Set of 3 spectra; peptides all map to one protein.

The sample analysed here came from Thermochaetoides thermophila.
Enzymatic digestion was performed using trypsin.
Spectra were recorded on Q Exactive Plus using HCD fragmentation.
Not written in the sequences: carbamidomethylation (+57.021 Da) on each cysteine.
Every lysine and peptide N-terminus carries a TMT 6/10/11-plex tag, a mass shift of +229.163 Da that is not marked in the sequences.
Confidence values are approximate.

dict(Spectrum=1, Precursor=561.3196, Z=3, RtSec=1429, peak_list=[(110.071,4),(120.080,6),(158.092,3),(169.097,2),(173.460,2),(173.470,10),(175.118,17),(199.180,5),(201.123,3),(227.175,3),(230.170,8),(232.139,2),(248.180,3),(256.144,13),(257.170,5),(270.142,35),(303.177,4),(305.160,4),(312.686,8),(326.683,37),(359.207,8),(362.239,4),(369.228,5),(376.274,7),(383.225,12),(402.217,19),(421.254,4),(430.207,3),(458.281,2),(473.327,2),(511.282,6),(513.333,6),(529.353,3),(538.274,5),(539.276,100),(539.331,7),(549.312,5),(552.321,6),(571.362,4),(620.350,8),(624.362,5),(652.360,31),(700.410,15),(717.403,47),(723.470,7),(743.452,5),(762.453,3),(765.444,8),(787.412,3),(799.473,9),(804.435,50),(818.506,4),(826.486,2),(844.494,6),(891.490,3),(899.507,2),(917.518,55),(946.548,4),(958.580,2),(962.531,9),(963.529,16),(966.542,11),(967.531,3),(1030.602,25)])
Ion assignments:
| m/z | ion |
|---|---|
| 175.12 | y1 |
| 549.31 | y4 |
| 620.35 | y5 |
| 717.40 | y6 |
| 359.21 | y6^2 |
| 804.44 | y7 |
| 917.52 | y8 |
| 1030.60 | y9 |
| 402.22 | b2 |
| 539.28 | b3 |
| 270.14 | b3^2 |
| 652.36 | b4 |
| 326.68 | b4^2 |
| 765.44 | b5 |
| 383.23 | b5^2 |
| 158.09 | y1-NH3 |
| 787.41 | y7-NH3 |
| 899.51 | y8-H2O |
| 511.28 | a3 |
| 624.36 | a4 |
| 169.10 | int(PA) |
| 199.18 | int(II-CO) |
| 201.12 | int(IS) |
| 227.18 | int(II) |
| 430.21 | int(PAFN) |
| 110.07 | immonium H |
| 120.08 | immonium F |
| 230.17 | intact tag |
Candidate sequences:
  GDHIIISPAFNIR, 90%
Another precursor seems to contribute: SLVVDTLPIHK, 3+, precursor 560.68. Ions: y1 376.27, y2 513.33, b3 529.35, y4 723.47, b5 743.45, b6 844.49

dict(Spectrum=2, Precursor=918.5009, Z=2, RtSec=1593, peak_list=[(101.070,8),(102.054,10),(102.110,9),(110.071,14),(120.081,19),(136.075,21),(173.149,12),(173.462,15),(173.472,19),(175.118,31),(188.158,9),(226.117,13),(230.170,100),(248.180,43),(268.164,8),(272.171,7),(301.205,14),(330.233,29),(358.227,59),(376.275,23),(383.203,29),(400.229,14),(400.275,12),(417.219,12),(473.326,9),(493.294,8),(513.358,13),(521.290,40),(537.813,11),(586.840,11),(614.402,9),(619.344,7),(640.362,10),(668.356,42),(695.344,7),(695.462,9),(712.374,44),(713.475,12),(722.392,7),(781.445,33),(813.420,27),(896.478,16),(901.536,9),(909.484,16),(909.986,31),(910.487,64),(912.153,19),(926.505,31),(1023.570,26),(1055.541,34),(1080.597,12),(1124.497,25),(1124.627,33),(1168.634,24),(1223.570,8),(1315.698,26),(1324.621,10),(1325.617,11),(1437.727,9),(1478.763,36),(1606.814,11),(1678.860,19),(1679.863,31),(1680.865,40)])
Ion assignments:
| m/z | ion |
|---|---|
| 175.12 | y1 |
| 400.23 | y3 |
| 712.37 | y6 |
| 813.42 | y7 |
| 926.51 | y8 |
| 1055.54 | y9 |
| 1168.63 | y10 |
| 1315.70 | y11 |
| 1478.76 | y12 |
| 358.23 | b1 |
| 521.29 | b2 |
| 668.36 | b3 |
| 781.45 | b4 |
| 910.49 | b5 |
| 1023.57 | b6 |
| 1124.63 | b7 |
| 383.20 | y3-NH3 |
| 695.34 | y6-NH3 |
| 330.23 | a1 |
| 493.29 | a2 |
| 640.36 | a3 |
| 909.48 | precursor-H2O^2 |
| 909.99 | precursor-NH3^2 |
| 226.12 | int(QP) |
| 101.07 | immonium Q |
| 102.05 | immonium E |
| 120.08 | immonium F |
| 136.08 | immonium Y |
| 230.17 | intact tag |
Candidate sequences:
  QYFLELTPSQPQR, 90%
Another precursor seems to contribute: AVITVPAYFNDNQR, 2+, precursor 918.99. Ions: b2 400.28, y3 417.22, b3 513.36, b5 713.48, y11 1324.62

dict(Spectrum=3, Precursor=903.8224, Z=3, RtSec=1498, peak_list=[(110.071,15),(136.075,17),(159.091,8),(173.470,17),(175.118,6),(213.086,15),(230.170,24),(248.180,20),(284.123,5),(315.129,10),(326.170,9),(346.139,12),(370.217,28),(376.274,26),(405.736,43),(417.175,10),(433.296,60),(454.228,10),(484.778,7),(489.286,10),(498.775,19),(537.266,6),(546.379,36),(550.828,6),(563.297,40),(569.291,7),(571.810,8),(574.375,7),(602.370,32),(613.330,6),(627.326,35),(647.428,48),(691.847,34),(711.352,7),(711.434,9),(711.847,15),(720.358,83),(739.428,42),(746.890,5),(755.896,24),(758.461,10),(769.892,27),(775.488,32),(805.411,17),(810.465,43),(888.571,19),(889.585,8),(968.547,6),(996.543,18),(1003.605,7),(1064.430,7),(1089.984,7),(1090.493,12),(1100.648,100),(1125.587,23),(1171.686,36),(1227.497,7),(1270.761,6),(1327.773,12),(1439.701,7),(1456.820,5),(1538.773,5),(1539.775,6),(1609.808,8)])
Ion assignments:
| m/z | ion |
|---|---|
| 376.27 | y1 |
| 433.30 | y2 |
| 546.38 | y3 |
| 647.43 | y4 |
| 775.49 | y5 |
| 888.57 | y6 |
| 1003.61 | y7 |
| 1100.65 | y8 |
| 550.83 | y8^2 |
| 1171.69 | y9 |
| 1270.76 | y10 |
| 1327.77 | y11 |
| 1456.82 | y12 |
| 489.29 | b3 |
| 602.37 | b4 |
| 739.43 | b5 |
| 370.22 | b5^2 |
| 810.47 | b6 |
| 405.74 | b6^2 |
| 996.54 | b7 |
| 498.78 | b7^2 |
| 1125.59 | b8 |
| 563.30 | b8^2 |
| 627.33 | b9^2 |
| 691.85 | b10^2 |
| 1439.70 | b11 |
| 720.36 | b11^2 |
| 1538.77 | b12 |
| 769.89 | b12^2 |
| 1609.81 | b13 |
| 805.41 | b13^2 |
| 758.46 | y5-NH3 |
| 711.35 | b11-H2O^2 |
| 711.85 | b11-NH3^2 |
| 574.38 | a4 |
| 711.43 | a5 |
| 968.55 | a7 |
| 213.09 | int(PD) |
| 284.12 | int(APD) |
| 315.13 | int(QEG) |
| 326.17 | int(PDI) |
| 454.23 | int(PDIQ) |
| 110.07 | immonium H |
| 159.09 | immonium W |
| 230.17 | intact tag |
| 1539.78 | b12+i |
Candidate sequences:
  TGTLHAWEQEGVAPDIQTIGK, 99%

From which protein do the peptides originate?
Aminotransferase-like protein (CTHT_0034100, G0S642, Chaetomium thermophilum).

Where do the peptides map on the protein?
QYFLELTPSQPQR (134-146), TGTLHAWEQEGVAPDIQTIGK (274-294), GDHIIISPAFNIR (435-447).

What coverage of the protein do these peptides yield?
Coverage: 47 of 472 residues, 10%.